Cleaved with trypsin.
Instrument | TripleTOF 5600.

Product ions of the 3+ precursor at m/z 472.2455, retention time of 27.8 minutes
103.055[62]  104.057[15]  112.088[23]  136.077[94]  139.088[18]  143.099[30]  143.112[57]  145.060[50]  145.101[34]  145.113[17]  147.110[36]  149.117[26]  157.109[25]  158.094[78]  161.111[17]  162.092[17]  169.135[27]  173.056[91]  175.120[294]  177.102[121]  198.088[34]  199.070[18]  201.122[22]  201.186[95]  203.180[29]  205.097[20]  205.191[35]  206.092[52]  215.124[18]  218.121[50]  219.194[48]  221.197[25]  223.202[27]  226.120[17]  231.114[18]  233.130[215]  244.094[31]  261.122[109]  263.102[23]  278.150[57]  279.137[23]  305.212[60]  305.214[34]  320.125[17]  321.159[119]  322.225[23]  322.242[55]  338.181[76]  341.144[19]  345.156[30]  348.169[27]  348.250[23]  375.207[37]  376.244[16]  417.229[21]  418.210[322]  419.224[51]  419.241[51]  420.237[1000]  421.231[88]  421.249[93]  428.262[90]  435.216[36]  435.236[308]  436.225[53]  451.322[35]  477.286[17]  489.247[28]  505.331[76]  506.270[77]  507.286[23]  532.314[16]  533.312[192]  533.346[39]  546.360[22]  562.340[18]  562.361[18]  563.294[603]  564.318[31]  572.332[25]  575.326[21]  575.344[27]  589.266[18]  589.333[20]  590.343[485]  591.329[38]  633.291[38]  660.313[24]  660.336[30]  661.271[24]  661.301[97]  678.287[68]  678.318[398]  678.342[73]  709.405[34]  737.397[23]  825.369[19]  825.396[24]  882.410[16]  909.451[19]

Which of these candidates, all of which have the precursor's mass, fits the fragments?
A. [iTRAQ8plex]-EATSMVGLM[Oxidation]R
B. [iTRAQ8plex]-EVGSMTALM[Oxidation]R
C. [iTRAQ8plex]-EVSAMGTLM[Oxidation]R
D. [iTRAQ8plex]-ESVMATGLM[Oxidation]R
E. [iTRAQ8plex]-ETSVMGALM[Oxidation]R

B fits best.

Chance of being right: 0.90
Matched peaks:
y1	175.120
y3	435.236
y3^2+	218.121
y4	506.270
y7	825.396
y8	882.410
b2	533.312
b3	590.343
b6	909.451
y1-H2O	157.109
y1-NH3	158.094
y3-NH3	418.210
y4-NH3	489.247
b3-H2O	572.332
a2	505.331
a3	562.340
internal SMT	320.125
whole tag	305.212